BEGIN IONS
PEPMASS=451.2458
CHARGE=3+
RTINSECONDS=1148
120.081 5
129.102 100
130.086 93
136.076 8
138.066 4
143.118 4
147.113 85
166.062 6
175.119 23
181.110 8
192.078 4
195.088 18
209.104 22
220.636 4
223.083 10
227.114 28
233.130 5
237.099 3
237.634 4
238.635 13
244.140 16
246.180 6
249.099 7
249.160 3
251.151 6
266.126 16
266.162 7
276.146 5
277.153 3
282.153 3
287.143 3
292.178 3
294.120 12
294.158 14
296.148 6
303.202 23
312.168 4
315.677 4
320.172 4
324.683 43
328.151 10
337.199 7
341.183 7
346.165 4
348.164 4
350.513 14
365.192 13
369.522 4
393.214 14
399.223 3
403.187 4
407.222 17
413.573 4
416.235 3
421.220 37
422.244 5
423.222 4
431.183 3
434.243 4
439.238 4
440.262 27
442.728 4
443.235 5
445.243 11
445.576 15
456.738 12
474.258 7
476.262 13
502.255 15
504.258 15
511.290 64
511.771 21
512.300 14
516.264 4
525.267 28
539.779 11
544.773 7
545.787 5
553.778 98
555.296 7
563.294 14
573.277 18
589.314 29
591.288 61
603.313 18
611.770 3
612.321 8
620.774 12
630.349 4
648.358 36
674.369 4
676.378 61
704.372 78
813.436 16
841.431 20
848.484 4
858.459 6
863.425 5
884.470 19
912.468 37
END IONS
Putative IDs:
1. SRPYSIHAHGVK [confident]
Mods: none
Elemental formula: C60H94N20O16
Monoisotopic mass: 1350.7157 Da
Error: -0.1 ppm
Peptide ends: one end was not made by the enzyme
Stretches of unproven order: S1-R2, P3-Y4
Interpreted peaks: y1-H2O 129.10, y1-NH3 130.09, imm(Y) 136.08, y1 147.11, internal HA-CO 181.11, internal HG 195.09, internal HA 209.10, y4 2+ 220.64, b2-NH3 227.11, b2 244.14, y2 246.18, internal IH 251.15, internal AHG 266.13, b5-H2O 2+ 287.14, internal HGV 294.16, b5 2+ 296.15, y3 303.20, y6 2+ 324.68, internal HAH 346.17, internal AHGV 365.19, b7 2+ 421.22, y4 440.26, parent-H2O 3+ 445.24, parent-H2O 3+ isotope 445.58, b8 2+ 456.74, a4 476.26, b4 504.26, b9-H2O 2+ 516.26, b9 2+ 525.27, b10-H2O 2+ 544.77, b10 2+ 553.78, a5 563.29, b5-H2O 573.28, b5 591.29, b11 2+ 603.31, y6 648.36, a6 676.38, b6 704.37, a7 813.44, b7 841.43, a8 884.47, b8 912.47

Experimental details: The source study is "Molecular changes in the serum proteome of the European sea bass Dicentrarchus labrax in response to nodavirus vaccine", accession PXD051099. organism=Dicentrarchus labrax. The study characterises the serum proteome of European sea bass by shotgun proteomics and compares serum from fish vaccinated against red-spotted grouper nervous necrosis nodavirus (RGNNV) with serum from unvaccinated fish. The sample: material: blood serum. The proteins underwent trypsin digestion. Data acquired on Orbitrap Exploris 480.